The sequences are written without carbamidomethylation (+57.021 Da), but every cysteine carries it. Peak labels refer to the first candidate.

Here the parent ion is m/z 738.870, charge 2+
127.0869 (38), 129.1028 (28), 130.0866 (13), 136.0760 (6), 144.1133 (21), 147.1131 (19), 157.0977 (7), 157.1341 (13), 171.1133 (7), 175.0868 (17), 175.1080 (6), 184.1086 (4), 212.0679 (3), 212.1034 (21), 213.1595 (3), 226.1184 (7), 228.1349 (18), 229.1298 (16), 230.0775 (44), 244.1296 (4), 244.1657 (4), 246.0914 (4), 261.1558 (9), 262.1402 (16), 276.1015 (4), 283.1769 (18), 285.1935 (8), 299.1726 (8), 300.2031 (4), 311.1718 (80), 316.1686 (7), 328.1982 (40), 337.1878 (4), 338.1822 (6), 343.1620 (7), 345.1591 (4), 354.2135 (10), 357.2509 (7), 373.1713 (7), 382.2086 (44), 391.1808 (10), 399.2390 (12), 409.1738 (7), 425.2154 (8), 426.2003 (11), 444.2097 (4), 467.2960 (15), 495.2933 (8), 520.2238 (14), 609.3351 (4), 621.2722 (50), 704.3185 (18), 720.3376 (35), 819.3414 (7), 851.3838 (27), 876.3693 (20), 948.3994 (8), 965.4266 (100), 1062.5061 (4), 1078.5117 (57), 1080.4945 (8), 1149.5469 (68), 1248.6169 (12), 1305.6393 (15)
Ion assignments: y1-H2O 129.1028; y1-NH3 130.0866; a1 144.1133; y1 147.1131; int GV 157.0977; int VA 171.1133; b2-NH3 212.1034; int IN 228.1349; b2 229.1298; y2-H2O 244.1296; int NM 246.0914; y2 262.1402; int AIN 299.1726; a3 300.2031; b3-NH3 311.1718; b3 328.1982; int NMV 345.1591; y3-H2O 373.1713; b4-NH3 382.2086; y3 391.1808; b4 399.2390; b5-NH3 495.2933; y4 520.2238; b6-NH3 609.3351; y5 621.2722; y6 720.3376; y7 851.3838; y8-NH3 948.3994; y8 965.4266; y9 1078.5117; y10 1149.5469; y11 1248.6169; y12 1305.6393
Suggested sequence: [+43.0058]-KGVAINMVTEEDK
Probability correct: 98%
Modified residues: carbamylation on the N-terminus
Calculated mass: 1475.7290 Da
Intensity explained: 71%
Bonds covered: 12 of 12
Species: Homo sapiens
Measured neutral mass: 1475.725 Da
Order taken from the database: none

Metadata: The sample comes from Homo sapiens. The sample: strain: HEK293T; material: cells; method: Q Exactive, data-dependent MS/MS. Proteins were proteolysed with trypsin. Fragmentation was carried out by HCD.